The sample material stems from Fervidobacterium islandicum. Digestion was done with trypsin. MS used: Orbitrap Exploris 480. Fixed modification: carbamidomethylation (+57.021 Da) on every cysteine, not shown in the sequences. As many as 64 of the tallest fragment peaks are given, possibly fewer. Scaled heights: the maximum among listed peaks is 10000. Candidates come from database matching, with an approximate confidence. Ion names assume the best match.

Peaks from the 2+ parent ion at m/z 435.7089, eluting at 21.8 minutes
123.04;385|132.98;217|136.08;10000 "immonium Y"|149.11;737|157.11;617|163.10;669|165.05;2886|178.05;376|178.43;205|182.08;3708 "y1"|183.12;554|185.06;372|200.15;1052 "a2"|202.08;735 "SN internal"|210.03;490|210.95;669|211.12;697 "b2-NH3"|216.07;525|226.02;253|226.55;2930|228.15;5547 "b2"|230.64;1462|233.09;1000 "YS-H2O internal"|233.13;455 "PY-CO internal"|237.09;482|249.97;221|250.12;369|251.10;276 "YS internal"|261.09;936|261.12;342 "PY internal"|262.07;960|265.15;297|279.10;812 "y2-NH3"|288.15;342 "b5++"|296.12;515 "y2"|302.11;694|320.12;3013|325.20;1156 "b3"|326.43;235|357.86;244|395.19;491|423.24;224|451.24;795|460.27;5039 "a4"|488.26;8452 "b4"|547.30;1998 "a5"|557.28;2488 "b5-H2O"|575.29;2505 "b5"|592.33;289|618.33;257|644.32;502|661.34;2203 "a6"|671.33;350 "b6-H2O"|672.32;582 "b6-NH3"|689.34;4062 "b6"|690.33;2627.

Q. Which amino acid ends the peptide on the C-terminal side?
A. Tyrosine, i.e. Y.

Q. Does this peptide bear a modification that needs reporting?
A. No modifications to list.

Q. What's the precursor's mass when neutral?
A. 869.403 Da = 2 × (m/z − 1.00728).

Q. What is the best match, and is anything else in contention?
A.
- RAPYSNY (confidence 0.95)

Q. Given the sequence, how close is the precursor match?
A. +0.1 ppm, based on a calculated m/z of 435.7089.

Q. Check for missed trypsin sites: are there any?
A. missed=1; after R1.

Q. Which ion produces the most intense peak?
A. You are looking at immonium Y at m/z 136.08, which corresponds to the immonium ion of tyrosine.